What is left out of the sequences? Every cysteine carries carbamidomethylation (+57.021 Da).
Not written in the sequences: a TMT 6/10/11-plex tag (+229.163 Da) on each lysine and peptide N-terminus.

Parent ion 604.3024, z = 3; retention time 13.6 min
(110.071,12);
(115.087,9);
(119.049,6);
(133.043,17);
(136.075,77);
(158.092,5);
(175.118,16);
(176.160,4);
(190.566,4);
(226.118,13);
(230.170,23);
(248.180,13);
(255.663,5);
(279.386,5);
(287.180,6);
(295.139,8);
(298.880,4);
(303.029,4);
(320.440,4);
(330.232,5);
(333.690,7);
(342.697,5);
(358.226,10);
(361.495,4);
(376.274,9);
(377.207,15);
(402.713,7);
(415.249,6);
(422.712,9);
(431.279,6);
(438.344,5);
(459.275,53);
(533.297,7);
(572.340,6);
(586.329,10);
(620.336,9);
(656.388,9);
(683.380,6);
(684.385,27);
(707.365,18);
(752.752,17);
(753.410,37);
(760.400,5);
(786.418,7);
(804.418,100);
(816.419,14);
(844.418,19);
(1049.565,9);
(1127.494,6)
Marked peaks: 175.118 = y1 | 533.297 = y5 | 620.336 = y6 | 707.365 = y7 | 804.418 = y8 | 402.713 = y8++ | 358.226 = b1 | 459.275 = b2 | 684.385 = b4 | 844.418 = b5 | 158.092 = y1-NH3 | 330.232 = a1 | 431.279 = a2 | 656.388 = a4 | 816.419 = a5 | 226.118 = PQ internal | 133.043 = C(cam) immonium | 136.075 = Y immonium | 230.170 = cleaved tag
Possible identities:
1. QTPQCYPSSVTSAR [99%]
Modifications: only the fixed ones
Chemical formula: C73[13C]4H124N21[15N]O26S
Monoisotopic mass: 1809.8882 Da
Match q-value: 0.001
Protein: CCR4-NOT transcription complex subunit 10 (CNOT10, Q5ZIW2)
Protein's organism: Gallus gallus
Precursor neutral mass: 1809.885 Da
Order not fixed by the main ion series: P3-Q4, V10-A13

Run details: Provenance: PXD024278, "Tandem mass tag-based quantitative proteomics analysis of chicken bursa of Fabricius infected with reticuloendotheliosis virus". The sample under study is from Gallus gallus. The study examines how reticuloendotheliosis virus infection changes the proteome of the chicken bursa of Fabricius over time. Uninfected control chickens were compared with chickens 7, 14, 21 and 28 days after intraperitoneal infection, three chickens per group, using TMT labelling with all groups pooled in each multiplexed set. Conditions of this sample: strain: specific-pathogen-free chicken; material: bursa of Fabricius; fraction: 8. Proteolysis: trypsin. Data were collected with HCD fragmentation on Q Exactive Plus.